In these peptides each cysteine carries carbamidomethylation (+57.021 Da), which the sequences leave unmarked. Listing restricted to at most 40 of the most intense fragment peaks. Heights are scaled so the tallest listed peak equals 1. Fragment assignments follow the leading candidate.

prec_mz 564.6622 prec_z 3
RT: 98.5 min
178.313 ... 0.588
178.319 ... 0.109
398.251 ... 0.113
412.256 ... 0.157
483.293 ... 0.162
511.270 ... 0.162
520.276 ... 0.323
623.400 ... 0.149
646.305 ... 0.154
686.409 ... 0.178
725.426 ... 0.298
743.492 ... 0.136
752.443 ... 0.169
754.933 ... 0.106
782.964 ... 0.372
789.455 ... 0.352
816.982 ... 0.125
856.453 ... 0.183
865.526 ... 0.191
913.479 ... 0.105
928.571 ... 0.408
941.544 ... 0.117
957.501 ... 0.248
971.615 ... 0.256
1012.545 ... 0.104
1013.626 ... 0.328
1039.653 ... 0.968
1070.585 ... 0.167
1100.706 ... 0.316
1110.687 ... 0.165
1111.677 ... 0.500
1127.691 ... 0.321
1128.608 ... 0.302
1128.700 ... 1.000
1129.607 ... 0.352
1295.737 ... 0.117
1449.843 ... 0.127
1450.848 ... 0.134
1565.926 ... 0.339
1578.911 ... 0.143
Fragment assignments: z13^2+ 782.964; c13^2+ 789.455; z13+H 1565.926; c12^2+ 725.426; c7 865.526; c6 752.443; z9 1070.585; c5 623.400; c12 isotope 1450.848; c12 1449.843; z8 941.544; z11 1295.737; c3 398.251
Suggested sequence: (pyro)-QRLKPEIKDVIEQL
Confidence in the match: 0.99
Chemical formula: C76H130N20O23
Monoisotopic mass: 1690.9618 Da
Precursor mass error: +1.8 ppm
Source protein: Proteasome activator complex subunit 1 (PSME1, Q06323)
Order taken from the database: R2-L3, K4-P5, K8-E12

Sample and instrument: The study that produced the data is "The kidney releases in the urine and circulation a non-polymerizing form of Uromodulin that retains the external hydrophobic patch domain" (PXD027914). The sample under study is from Homo sapiens. Protein digestion was performed with chymotrypsin. For these spectra the fragmentation method was EThcD.